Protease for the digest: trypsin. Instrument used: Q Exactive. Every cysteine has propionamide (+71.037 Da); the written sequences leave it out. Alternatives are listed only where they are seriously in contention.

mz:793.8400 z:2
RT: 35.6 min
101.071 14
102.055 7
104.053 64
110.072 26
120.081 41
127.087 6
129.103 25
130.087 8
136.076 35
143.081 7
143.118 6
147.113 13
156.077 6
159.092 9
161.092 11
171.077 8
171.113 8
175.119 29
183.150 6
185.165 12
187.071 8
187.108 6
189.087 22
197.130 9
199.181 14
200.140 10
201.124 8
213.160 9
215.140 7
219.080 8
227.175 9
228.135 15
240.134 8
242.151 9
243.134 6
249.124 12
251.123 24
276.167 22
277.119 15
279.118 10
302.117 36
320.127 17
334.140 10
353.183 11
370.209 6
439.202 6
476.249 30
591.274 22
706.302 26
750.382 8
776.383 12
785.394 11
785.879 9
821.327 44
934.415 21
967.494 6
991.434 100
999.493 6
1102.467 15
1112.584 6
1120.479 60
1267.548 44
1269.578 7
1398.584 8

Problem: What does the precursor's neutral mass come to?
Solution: Take the m/z, subtract 1.00728, multiply what remains by 2, and you get 1585.665 Da.

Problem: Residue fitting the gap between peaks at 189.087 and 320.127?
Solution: Spacing 131.040 -> methionine (M), residue mass 131.040.

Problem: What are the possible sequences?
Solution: TSMFEGLDDDAETR, almost certain

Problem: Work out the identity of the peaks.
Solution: 175.119 [y1+]; 276.167 [y2+]; 476.249 [y4+]; 591.274 [y5+]; 706.302 [y6+]; 821.327 [y7+]; 934.415 [y8+]; 991.434 [y9+]; 1120.479 [y10+]; 1267.548 [y11+]; 1398.584 [y12+]; 189.087 [b2+]; 320.127 [b3+]; 1102.467 [y10-H2O+]; 171.077 [b2-H2O+]; 302.117 [b3-H2O+]; 161.092 [a2+]; 143.118 [int GL-CO]; 171.113 [int GL]; 187.071 [int EG]; 219.080 [int SM]; 249.124 [int FE-CO]; 251.123 [int MF-CO]; 277.119 [int FE]; 279.118 [int MF]; 334.140 [int FEG]; 102.055 [imm E]; 104.053 [imm M]; 120.081 [imm F]